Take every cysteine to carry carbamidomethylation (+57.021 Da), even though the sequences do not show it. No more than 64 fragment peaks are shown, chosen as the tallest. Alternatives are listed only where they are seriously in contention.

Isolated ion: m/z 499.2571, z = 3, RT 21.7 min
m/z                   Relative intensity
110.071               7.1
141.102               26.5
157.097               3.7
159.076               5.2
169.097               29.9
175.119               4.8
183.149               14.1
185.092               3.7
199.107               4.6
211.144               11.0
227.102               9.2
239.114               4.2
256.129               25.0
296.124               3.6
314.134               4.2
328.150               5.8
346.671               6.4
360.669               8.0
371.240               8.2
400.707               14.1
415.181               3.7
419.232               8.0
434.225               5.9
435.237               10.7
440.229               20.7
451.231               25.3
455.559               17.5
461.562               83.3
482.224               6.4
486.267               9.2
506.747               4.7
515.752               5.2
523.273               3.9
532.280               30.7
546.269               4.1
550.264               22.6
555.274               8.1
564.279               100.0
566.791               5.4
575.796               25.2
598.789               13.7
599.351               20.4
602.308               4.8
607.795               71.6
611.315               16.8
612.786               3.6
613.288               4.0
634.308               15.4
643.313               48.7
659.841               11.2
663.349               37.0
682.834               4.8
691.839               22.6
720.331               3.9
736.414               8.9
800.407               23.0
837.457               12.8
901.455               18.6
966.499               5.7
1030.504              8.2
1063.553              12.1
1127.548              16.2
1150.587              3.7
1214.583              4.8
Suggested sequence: LPASPETHLDM(ox)LR (near certain)
Modifications: oxidation on M11
Molecular formula: C64H106N18O21S
Explained intensity: 91%
Backbone bonds with an ion: 11 of 12
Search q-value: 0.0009
Protein: Receptor tyrosine-protein kinase erbB-2 (ERBB2, P04626)
Precursor neutral mass: 1494.749 Da
Order not shown by the fragments: M11-L12
Fragment ions:
110.071  immonium H
141.102  internal PA-CO
157.097  internal SP-CO
159.076  internal AS
169.097  internal PA
175.119  y1
183.149  a2
185.092  internal SP
199.107  internal PE-CO
211.144  b2
227.102  internal PE
239.114  internal TH
256.129  internal PAS
296.124  internal SPE-H2O
314.134  internal SPE
328.150  internal PET
371.240  y3-CH4SO
400.707  y6++
415.181  internal SPET
419.232  y7-CH4SO++
435.237  y3
451.231  y7++
461.562  y12+++
482.224  internal PASPE
486.267  y4-CH4SO
506.747  y8-H2O++
515.752  y8++
532.280  y9-CH4SO++
550.264  y4
555.274  y9-H2O++
564.279  y9++
575.796  y10-CH4SO++
598.789  y10-H2O++
599.351  y5-CH4SO
607.795  y10++
611.315  y11-CH4SO++
634.308  y11-H2O++
643.313  y11++
659.841  y12-CH4SO++
663.349  y5
682.834  y12-H2O++
691.839  y12++
736.414  y6-CH4SO
800.407  y6
837.457  y7-CH4SO
901.455  y7
966.499  y8-CH4SO
1030.504  y8
1063.553  y9-CH4SO
1127.548  y9
1150.587  y10-CH4SO
1214.583  y10

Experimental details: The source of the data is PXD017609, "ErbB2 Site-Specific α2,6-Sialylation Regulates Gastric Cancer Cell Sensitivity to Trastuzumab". The sample was sourced from Homo sapiens. Sample conditions: material: ErbB2 immunoprecipitate, gel band. Digestion: trypsin. Instrument: Orbitrap Fusion (fragmentation by HCD).